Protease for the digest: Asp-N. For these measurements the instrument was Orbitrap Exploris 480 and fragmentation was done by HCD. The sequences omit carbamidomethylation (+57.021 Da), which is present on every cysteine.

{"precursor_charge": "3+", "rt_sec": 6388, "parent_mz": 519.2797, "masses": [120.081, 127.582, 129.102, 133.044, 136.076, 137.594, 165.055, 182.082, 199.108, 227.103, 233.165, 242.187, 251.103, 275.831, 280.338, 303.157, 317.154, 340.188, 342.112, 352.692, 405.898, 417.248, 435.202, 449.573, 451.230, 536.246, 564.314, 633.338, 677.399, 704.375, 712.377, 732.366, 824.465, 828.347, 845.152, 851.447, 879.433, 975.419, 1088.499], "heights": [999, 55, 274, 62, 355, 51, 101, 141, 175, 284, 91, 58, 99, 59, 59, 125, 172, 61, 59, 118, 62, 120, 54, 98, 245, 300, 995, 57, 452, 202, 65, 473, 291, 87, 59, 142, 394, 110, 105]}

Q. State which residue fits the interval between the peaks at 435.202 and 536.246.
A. Measured gap 101.044 versus residue mass 101.048: a match to threonine (T).

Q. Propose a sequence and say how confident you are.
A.
* DYRTPVFIFERL	99%

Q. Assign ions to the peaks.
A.
120.081 imm F
136.076 imm Y
199.108 int. TP
251.103 a2
317.154 b5^2
417.248 y3
435.202 b3
536.246 b4
564.314 y4
677.399 y5
704.375 a6
732.366 b6
824.465 y6
879.433 b7

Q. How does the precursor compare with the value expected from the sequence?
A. The error is -1.4 ppm relative to the theoretical m/z of 519.2804.

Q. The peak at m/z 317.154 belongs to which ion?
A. The ion b5^2 accounts for m/z 317.154: the first 5 residues (DYRTP), charge 2+.

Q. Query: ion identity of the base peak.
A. The ion imm F gives the peak at m/z 120.081; it corresponds to the immonium ion of phenylalanine.

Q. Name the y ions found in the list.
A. y3, y4, y5 and y6.